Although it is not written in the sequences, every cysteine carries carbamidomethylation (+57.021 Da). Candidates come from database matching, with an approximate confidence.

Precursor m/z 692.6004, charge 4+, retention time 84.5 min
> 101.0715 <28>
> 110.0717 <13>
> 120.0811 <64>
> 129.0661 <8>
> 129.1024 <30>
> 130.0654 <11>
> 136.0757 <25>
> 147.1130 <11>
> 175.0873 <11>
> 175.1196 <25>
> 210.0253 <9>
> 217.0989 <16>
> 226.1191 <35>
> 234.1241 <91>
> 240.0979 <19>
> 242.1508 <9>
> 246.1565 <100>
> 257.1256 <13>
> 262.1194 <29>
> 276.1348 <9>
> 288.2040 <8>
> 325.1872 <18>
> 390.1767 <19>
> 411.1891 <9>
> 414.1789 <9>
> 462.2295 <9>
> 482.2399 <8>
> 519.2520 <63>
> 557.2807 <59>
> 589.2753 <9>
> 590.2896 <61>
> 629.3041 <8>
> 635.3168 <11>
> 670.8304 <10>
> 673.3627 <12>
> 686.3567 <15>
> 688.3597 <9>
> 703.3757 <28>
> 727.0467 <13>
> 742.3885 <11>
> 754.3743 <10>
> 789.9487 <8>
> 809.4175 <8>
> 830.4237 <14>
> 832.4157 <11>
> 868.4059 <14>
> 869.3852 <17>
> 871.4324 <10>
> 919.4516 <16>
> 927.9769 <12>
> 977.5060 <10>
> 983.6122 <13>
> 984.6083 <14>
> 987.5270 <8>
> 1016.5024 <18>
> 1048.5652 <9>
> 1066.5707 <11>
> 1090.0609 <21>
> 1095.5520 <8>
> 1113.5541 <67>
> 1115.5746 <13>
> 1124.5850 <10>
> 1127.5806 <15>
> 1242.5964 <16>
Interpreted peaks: none made
Possible sequences: no confident match

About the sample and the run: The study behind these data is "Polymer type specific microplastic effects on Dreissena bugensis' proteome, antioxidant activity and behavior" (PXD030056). This sample is of Dreissena rostriformis bugensis origin. Conditions of this sample: material: digestive gland. Proteins were cut into peptides with trypsin. Tandem mass spectra were obtained on Q Exactive HF-X.